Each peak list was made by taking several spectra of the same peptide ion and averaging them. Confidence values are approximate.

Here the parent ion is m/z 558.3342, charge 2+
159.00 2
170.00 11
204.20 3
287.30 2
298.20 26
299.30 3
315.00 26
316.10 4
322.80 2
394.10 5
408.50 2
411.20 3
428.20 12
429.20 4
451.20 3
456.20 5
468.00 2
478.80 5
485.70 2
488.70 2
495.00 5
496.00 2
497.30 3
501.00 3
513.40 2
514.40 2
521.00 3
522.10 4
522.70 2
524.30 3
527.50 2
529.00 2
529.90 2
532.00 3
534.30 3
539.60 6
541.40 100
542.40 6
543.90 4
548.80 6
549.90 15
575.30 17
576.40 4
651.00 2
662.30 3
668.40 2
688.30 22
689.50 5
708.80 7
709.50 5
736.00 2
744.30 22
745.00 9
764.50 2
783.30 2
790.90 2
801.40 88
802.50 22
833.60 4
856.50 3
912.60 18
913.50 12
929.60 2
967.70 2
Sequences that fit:
1. WQLLPAFLK 99%
PTMs: none; Calculated mass: 1114.6539 Da; Explained intensity: 66%; Backbone bonds with an ion: 6 of 8; From protein: DNA-directed RNA polymerase III subunit RPC2 (rpc2, Q10233); Residues: 51-59; Organism: Schizosaccharomyces pombe
Interpreted peaks: 575.30 = y5 | 688.30 = y6 | 801.40 = y7 | 929.60 = y8 | 315.00 = b2 | 428.20 = b3 | 541.40 = b4 | 709.50 = b6 | 856.50 = b7 | 912.60 = y8-NH3 | 298.20 = b2-NH3 | 411.20 = b3-NH3 | 524.30 = b4-NH3 | 429.20 = b3 isotope | 542.40 = b4 isotope | 576.40 = y5 isotope | 802.50 = y7 isotope | 913.50 = y8-NH3 isotope

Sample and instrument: The material is from Schizosaccharomyces pombe. Fragmentation method: CID. Fragments were measured at unit resolution, so match them within 0.5 m/z.